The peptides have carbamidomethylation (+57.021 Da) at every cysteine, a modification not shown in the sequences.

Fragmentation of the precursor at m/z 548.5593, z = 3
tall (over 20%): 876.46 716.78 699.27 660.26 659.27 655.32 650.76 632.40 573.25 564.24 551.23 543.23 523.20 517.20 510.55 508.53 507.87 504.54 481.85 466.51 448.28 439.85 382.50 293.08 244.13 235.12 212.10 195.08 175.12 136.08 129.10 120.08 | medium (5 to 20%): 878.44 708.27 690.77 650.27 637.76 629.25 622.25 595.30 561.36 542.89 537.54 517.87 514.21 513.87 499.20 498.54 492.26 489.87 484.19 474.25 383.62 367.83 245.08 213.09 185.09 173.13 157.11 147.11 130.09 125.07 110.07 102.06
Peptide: NPDGDTQPWCFIR plus a potassium ion in place of a proton (+37.956 Da), site not determined
ID confidence: 40%
Close rivals: anything else (60%)
Precursor neutral mass: 1642.656 Da
Fragment annotation: 120.08 -> imm F, 157.11 -> y1-H2O+, 175.12 -> y1+, 195.08 -> b2-NH3+, 212.10 -> b2+, 439.85 -> y10+++, 510.55 -> y12+++, 542.89 -> precursor-NH3+++, 595.30 -> y4+, 622.25 -> y9-NH3++, 650.27 -> y10-H2O++, 650.76 -> y10-NH3++, 659.27 -> y10++, 708.27 -> y11-NH3++, 716.78 -> y11++, 878.44 -> y6+

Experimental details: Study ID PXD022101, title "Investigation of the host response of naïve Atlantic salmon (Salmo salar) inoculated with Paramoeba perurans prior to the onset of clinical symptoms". The specimen is from Salmo salar. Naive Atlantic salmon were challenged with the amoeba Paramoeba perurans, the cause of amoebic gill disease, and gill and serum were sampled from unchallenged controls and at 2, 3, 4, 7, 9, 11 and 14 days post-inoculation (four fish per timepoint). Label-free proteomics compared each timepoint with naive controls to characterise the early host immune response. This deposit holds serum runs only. Sample conditions: material: blood serum. Protease: trypsin. For these measurements the instrument was Q Exactive and fragmentation was done by HCD.